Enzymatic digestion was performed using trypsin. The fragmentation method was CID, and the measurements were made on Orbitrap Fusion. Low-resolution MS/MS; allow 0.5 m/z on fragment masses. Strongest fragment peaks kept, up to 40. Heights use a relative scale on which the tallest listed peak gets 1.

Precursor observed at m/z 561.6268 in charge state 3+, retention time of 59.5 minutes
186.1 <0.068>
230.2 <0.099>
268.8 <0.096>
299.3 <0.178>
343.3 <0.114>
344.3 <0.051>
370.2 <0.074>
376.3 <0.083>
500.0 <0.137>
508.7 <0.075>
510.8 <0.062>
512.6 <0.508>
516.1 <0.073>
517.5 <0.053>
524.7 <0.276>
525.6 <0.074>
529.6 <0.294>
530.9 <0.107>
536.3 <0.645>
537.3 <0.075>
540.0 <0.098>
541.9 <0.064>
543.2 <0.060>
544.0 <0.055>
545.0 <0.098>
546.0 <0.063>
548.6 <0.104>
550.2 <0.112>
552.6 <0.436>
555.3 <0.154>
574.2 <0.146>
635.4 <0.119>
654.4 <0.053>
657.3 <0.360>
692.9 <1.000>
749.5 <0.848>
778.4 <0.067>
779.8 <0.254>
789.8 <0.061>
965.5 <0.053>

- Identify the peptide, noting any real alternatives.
  NALAC(cam)HPGNLVC(cam)K(tmt)
Conf.: 99%

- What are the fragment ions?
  {"186.1": "b2+", "268.8": "y2++", "299.3": "b3+", "370.2": "b4+", "376.3": "y1+", "500.0": "y11+++ or y7-H2O++", "508.7": "y7++", "524.7": "b10++", "536.3": "y2+", "537.3": "y2+ isotope", "574.2": "b11++", "635.4": "y3+", "654.4": "b12++", "657.3": "y9++", "692.9": "y10++", "749.5": "y11++"}

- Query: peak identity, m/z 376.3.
  The signal at m/z 376.3 corresponds to y1+, namely the last residue (K), charge 1+.

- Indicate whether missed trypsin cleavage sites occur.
  No site was missed.